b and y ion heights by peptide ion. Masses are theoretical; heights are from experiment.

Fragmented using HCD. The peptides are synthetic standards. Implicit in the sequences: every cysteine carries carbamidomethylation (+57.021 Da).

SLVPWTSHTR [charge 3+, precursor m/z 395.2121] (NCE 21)
- {175.119, 14} = y1
- {201.123, 332} = b2
- {300.192, 54} = b3
- {394.196, 54} = y6++
- {442.722, 999} = y7++
- {492.257, 364} = y8++
- {500.258, 42} = y4
- {601.305, 193} = y5
- {787.385, 95} = y6
- {884.437, 13} = y7

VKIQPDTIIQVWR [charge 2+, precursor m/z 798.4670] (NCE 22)
- {175.119, 56} = y1
- {228.171, 265} = b2
- {341.255, 123} = b3
- {361.198, 54} = y2
- {460.267, 40} = y3
- {469.313, 399} = b4
- {564.314, 72} = y9++
- {588.325, 52} = y4
- {628.343, 83} = y10++
- {681.393, 107} = b6
- {684.885, 93} = y11++
- {701.409, 69} = y5
- {748.933, 89} = y12++
- {814.493, 34} = y6
- {895.525, 43} = b8
- {915.541, 91} = y7
- {1008.609, 21} = b9
- {1030.568, 17} = y8
- {1127.621, 999} = y9
- {1235.736, 21} = b11
- {1255.679, 238} = y10
- {1368.763, 240} = y11
- {1421.815, 20} = b12

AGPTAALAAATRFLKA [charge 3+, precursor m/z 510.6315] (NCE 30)
- {129.066, 174} = b2
- {226.119, 74} = b3
- {327.166, 60} = b4
- {398.203, 124} = b5
- {439.266, 67} = y8++
- {474.785, 323} = y9++
- {566.846, 814} = y11++
- {602.364, 999} = y12++
- {652.888, 829} = y13++
- {701.414, 296} = y14++
- {720.920, 68} = b15++
- {729.925, 89} = y15++
- {806.488, 137} = y7
- {877.525, 130} = y8
- {948.562, 236} = y9
- {1132.684, 60} = y11

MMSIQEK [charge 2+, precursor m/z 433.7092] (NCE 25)
- {147.113, 20} = y1
- {259.153, 1} = y4++
- {263.088, 154} = b2
- {276.155, 43} = y2
- {302.669, 1} = y5++
- {350.120, 23} = b3
- {368.189, 27} = y6++
- {404.214, 65} = y3
- {463.204, 1} = b4
- {517.298, 62} = y4
- {591.263, 1} = b5
- {604.330, 999} = y5
- {735.371, 506} = y6

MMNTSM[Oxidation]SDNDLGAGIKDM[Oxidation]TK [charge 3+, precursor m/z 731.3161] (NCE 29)
- {147.113, 205} = y1
- {248.160, 123} = y2
- {263.088, 550} = b2
- {377.131, 372} = b3
- {395.196, 202} = y3
- {478.179, 153} = b4
- {510.223, 238} = y4
- {525.287, 206} = y10++
- {638.318, 312} = y5
- {697.335, 191} = y13++
- {740.851, 609} = y14++
- {808.423, 354} = y7
- {814.369, 531} = y15++
- {857.885, 999} = y16++
- {908.409, 571} = y17++
- {936.482, 431} = y9
- {965.430, 868} = y18++
- {1049.566, 301} = y10

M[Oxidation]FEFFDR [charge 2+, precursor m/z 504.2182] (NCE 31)
- {175.119, 357} = y1
- {290.146, 132} = y2
- {292.645, 7} = y4++
- {295.111, 265} = b2
- {424.154, 207} = b3
- {437.214, 365} = y3
- {571.222, 9} = b4
- {584.283, 930} = y4
- {713.325, 999} = y5
- {860.394, 360} = y6

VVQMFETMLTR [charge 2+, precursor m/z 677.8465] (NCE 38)
- {175.119, 262} = y1
- {199.144, 318} = b2
- {276.167, 155} = y2
- {327.203, 387} = b3
- {389.251, 145} = y3
- {458.243, 19} = b4
- {520.291, 187} = y4
- {621.339, 579} = y5
- {750.381, 486} = y6
- {835.402, 14} = b7
- {897.450, 999} = y7
- {1028.490, 758} = y8
- {1156.549, 398} = y9
- {1255.617, 33} = y10

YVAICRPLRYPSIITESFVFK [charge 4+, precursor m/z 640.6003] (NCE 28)
- {147.113, 22} = y1
- {197.128, 3} = y3++
- {263.139, 112} = b2
- {294.181, 41} = y2
- {334.176, 14} = b3
- {393.250, 8} = y3
- {429.224, 6} = y7++
- {568.320, 3} = b14+++
- {602.003, 5} = b15+++
- {627.350, 30} = y5
- {634.350, 11} = y11++
- {705.047, 19} = y17+++
- {738.893, 40} = b12++
- {742.742, 55} = y18+++
- {756.393, 34} = y6
- {766.421, 999} = y19+++
- {795.435, 109} = b13++
- {799.443, 161} = y20+++
- {851.977, 35} = b14++
- {857.440, 67} = y7
- {899.001, 7} = y15++
- {967.022, 6} = b16++
- {970.524, 12} = y8

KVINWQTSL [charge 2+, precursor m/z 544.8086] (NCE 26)
- {132.102, 601} = y1
- {219.134, 999} = y2
- {228.171, 96} = b2
- {320.182, 250} = y3
- {321.192, 57} = b5++
- {341.255, 496} = b3
- {385.221, 100} = b6++
- {435.745, 242} = b7++
- {448.240, 209} = y4
- {455.298, 142} = b4
- {479.261, 131} = b8++
- {634.320, 85} = y5
- {641.377, 338} = b5
- {748.362, 67} = y6
- {769.436, 710} = b6
- {870.483, 841} = b7
- {957.515, 553} = b8

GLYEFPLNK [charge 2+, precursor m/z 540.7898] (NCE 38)
- {147.113, 72} = y1
- {171.113, 138} = b2
- {236.150, 12} = y4++
- {261.156, 603} = y2
- {309.684, 8} = y5++
- {334.176, 56} = b3
- {374.240, 119} = y3
- {471.293, 999} = y4
- {618.361, 444} = y5
- {747.404, 130} = y6
- {910.467, 87} = y7